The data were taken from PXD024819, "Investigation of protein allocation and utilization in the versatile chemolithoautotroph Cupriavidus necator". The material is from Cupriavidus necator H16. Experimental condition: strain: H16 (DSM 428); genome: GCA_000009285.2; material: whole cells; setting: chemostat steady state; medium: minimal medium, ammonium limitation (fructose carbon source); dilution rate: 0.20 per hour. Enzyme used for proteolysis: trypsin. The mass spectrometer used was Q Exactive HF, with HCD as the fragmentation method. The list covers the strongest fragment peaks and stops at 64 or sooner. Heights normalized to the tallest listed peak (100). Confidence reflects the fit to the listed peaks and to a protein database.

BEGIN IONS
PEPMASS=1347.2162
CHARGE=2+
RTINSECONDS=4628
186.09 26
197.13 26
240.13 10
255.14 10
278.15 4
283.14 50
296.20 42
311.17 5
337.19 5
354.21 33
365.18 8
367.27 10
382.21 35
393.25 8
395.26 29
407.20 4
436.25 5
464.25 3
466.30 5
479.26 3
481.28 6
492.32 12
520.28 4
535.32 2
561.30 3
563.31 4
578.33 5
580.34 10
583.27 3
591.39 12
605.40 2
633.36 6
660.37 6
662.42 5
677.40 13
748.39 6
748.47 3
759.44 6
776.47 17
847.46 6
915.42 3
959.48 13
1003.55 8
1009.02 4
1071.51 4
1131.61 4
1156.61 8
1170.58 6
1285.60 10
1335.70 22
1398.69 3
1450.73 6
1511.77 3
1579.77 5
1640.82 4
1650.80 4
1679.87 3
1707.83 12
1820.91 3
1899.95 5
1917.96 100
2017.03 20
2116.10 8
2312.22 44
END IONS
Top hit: ANPVPVVVPIGAEDGFQGVVDLLEMK (99%)
Elemental formula: C122H197N29O37S
Calculated monoisotopic mass: 2692.4146 Da
Precursor mass error: +1.2 ppm
Matched intensity: 87%
Cleavages seen: 21 of 25
Protein: Elongation factor G (fusA, Q0K611)
Protein positions: 164-189
Residues the ladder does not order: A1-N2, G15-F16, G18-V19, M25-K26
Fragment annotation: b2 = 186.09, internal PV = 197.13, a3 = 255.14, y2 = 278.15, b3 = 283.14, internal VPV = 296.20, internal NPV = 311.17, a4 = 354.21, b4-NH3 = 365.18, b4 = 382.21, internal PVPV = 393.25, internal VPVV = 395.26, y3 = 407.20, b5 = 479.26, internal PVPVV = 492.32, y4 = 520.28, b6-NH3 = 561.30, b6 = 578.33, internal PIGAED = 583.27, internal PVPVVV = 591.39, internal PVVVPI = 605.40, y5 = 633.36, b7-NH3 = 660.37, b7 = 677.40, y6 = 748.39, a8 = 748.47, b8-NH3 = 759.44, b8 = 776.47, y7 = 847.46, y18++ = 959.48, y9 = 1003.55, y19++ = 1009.02, y10 = 1131.61, y22++ = 1156.61, y12 = 1335.70, y13 = 1450.73, y14 = 1579.77, y15 = 1650.80, y16 = 1707.83, y17 = 1820.91, y18-H2O = 1899.95, y18 = 1917.96, y19 = 2017.03, y20 = 2116.10, y22 = 2312.22